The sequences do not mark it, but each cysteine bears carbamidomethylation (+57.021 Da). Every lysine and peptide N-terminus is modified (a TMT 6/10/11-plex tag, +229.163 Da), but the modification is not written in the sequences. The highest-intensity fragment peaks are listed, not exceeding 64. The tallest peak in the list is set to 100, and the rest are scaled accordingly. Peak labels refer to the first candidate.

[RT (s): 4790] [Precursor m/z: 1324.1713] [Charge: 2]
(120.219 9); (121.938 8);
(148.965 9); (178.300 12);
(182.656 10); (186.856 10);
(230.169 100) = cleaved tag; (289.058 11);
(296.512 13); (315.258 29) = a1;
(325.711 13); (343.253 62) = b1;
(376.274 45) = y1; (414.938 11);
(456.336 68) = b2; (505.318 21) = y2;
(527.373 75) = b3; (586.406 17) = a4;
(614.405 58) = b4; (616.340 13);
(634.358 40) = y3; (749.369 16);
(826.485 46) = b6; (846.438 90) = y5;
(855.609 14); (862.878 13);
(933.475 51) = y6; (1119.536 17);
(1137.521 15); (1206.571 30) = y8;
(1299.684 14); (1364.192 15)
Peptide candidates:
  LLASPDASTLENSWSPDEEK, probability 90%
Elemental formula: C110[13C]8H185N25[15N]2O41
Theoretical neutral mass: 2646.3430 Da
Explained intensity: 77%
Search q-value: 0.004
Protein: V-type proton ATPase subunit a (Tcirg1, Q91W06)
Location: 681-700
Organism: Mus musculus

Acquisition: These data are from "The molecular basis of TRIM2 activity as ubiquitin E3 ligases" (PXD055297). The study covers Homo sapiens and Mus musculus. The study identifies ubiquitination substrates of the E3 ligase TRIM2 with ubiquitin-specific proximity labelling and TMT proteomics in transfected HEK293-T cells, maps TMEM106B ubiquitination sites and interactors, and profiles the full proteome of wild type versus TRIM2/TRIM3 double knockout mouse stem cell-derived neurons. Experimental condition: method: TMT isobaric labelling, high pH reversed-phase fractionation, nanoLC-MS/MS DDA; fraction: fraction 11. Protease for the digest: trypsin. Fragmented using HCD.